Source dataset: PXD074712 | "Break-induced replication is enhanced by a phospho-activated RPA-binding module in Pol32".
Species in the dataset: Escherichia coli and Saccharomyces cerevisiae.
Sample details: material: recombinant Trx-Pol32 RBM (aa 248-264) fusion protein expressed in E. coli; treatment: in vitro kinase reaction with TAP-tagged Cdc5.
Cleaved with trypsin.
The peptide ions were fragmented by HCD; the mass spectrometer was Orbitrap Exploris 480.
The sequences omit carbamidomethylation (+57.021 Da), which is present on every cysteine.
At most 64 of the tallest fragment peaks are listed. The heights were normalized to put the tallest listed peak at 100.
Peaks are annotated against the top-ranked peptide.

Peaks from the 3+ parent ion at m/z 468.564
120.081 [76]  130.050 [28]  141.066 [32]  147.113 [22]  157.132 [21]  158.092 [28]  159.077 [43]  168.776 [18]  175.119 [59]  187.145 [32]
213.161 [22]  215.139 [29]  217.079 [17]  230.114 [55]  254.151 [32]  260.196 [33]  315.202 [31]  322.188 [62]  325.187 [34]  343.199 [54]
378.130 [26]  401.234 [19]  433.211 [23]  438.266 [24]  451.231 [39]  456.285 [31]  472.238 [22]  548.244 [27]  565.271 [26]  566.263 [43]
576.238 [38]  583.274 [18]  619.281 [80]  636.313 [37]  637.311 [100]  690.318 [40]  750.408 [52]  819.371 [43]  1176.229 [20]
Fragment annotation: nothing assigned
Best match: no reliable match